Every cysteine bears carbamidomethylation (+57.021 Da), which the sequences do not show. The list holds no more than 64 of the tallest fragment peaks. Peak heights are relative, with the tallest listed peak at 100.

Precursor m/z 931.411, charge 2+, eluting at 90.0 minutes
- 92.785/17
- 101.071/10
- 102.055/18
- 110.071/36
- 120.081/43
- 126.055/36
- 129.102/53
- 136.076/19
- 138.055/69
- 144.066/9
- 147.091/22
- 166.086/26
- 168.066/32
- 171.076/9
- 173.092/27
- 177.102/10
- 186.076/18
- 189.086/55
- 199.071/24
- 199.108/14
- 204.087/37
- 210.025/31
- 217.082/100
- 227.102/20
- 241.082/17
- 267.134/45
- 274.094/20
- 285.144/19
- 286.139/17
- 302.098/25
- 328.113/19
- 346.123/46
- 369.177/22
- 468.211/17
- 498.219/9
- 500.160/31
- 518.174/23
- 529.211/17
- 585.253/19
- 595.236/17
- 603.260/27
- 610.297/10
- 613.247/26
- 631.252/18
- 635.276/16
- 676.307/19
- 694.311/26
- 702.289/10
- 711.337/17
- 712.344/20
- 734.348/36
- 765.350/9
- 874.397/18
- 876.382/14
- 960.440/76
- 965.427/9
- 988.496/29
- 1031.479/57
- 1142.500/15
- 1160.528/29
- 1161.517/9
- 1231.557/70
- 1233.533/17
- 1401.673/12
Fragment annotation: y(1) (166.09), y(2) (267.13), y(7) (734.35), y(9) (960.44), y(10) (1031.48), y(11) (1160.53), y(12) (1231.56), y(14) (1401.67), b(2) (217.08), b(3) (346.12), b(5) (518.17), b(6) (631.25), b(7) (702.29), y(11)-H2O (1142.50), b(2)-H2O (199.07), b(3)-H2O (328.11), b(5)-H2O (500.16), b(6)-H2O (613.25), a(2) (189.09), a(6) (603.26), int(TA) (173.09), int(PE-CO) (199.11), int(PE) (227.10), int(DGL) (286.14), int(EDG) (302.10), int(AEAP) (369.18), immonium E (102.06), immonium H (110.07), immonium F (120.08)
Candidates, best first:
- SEEDGLAEAPEHGTTATF, 0.99
Modified residues: none
Elemental formula: C78H116N20O33
Monoisotopic mass: 1860.8014 Da
Share of listed intensity explained: 57%
Bonds covered: 11 of 17
Protein match: Proprotein convertase subtilisin/kexin type 9 (PCSK9, Q8NBP7)
Residues: 47-64
Organism: Homo sapiens

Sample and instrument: The sample was taken from Homo sapiens. These are HCD spectra.